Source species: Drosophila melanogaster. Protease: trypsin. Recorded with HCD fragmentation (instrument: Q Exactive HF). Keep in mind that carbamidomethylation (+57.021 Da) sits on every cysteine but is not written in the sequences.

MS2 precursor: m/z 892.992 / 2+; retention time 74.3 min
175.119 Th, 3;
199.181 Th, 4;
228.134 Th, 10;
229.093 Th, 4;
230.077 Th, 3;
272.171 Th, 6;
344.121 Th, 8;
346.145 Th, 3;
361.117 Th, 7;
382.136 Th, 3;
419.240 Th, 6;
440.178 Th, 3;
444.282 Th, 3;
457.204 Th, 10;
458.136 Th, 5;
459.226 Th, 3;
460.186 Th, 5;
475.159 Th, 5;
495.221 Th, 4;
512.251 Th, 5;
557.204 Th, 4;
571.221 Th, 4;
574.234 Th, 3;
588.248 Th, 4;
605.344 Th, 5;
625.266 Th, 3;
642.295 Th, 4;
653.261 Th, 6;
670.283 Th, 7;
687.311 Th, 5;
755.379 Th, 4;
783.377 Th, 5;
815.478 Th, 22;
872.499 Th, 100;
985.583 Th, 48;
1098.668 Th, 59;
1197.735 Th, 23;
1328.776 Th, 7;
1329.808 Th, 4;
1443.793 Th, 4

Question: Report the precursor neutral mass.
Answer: 1783.969 Da, calculated as (m/z − 1.00728) × 2.

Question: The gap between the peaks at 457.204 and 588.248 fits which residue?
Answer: The gap is 131.044, which matches methionine (M), residue mass 131.040.

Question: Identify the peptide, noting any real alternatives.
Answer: LNNDMVLIGPISVFPR - 0.99

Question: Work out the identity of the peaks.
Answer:
175.12: y1
228.13: b2
229.09: int. NN
230.08: int. ND
272.17: y2
344.12: int. NND
346.15: int. DMV
361.12: int. NDM
419.24: y3
440.18: b4-NH3
457.20: b4
459.23: int. DMVL
460.19: int. NDMV
475.16: int. NNDM
571.22: b5-NH3
588.25: b5
605.34: y5
670.28: b6-NH3
687.31: b6
783.38: b7-NH3
815.48: y7
872.50: y8
985.58: y9
1098.67: y10
1197.74: y11
1328.78: y12
1443.79: y13

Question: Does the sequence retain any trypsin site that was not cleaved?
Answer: None were missed.

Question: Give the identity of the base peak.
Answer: For m/z 872.499, the assignment is y8: the last 8 residues (GPISVFPR), charge 1+.

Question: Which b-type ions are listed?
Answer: b2, b4, b5 and b6.

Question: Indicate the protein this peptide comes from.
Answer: NADH dehydrogenase [ubiquinone] 1 alpha subcomplex assembly factor 3 (NdufAF3, Q9W1H9), residues 69 to 84.